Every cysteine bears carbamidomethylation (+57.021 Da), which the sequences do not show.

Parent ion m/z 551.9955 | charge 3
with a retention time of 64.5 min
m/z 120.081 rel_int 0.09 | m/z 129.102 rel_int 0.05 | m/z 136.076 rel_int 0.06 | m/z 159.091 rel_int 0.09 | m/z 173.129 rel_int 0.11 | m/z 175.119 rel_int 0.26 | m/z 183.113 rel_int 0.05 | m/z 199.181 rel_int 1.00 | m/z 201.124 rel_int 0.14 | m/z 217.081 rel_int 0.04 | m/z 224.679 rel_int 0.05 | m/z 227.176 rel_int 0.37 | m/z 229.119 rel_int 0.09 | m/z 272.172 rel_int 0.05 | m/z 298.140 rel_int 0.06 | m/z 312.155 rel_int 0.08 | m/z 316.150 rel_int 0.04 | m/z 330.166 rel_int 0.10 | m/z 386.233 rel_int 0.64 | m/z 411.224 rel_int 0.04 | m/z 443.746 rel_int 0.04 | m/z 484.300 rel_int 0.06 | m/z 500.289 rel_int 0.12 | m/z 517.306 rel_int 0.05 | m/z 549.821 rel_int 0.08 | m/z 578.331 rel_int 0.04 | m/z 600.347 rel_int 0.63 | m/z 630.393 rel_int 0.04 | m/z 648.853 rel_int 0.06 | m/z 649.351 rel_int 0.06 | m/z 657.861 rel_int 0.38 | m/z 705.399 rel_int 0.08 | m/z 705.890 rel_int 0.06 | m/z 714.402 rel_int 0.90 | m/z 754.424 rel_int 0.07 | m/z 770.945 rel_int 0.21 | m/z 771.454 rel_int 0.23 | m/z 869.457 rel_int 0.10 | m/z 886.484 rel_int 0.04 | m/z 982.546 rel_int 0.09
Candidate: LLLDTVLDAAQGLRR
Match confidence: near certain, 99%
Mods: none; Chemical formula: C72H128N22O22; Monoisotopic mass: 1652.9574 Da; Precursor mass error: +4.4 ppm; Protein's organism: Streptomyces peucetius
Ion assignments:
173.129: internal TV-CO
175.119: y1
183.113: internal TV-H2O
199.181: a2
201.124: internal TV
217.081: internal DT
227.176: b2
229.119: internal LD
298.140: internal DTV-H2O
312.155: internal LDT-H2O
316.150: internal DTV
330.166: internal LDT
386.233: y7^2
443.746: y8^2
484.300: y4-NH3
500.289: y9^2
549.821: y10^2
600.347: y11^2
648.853: y12-H2O^2
649.351: y12-NH3^2
657.861: y12^2
705.399: y13-H2O^2
705.890: y13-NH3^2
714.402: y13^2
770.945: y14^2
771.454: y7
869.457: y8-NH3
886.484: y8
982.546: y9-NH3

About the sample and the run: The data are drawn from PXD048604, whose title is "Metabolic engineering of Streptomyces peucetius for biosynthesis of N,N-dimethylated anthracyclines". The origin of the sample is Streptomyces peucetius subsp. caesius. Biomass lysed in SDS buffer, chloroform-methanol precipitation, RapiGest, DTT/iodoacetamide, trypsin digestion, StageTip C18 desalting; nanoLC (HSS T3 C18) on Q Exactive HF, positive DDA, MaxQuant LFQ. The digesting enzyme was trypsin. Setup: Q Exactive HF, HCD.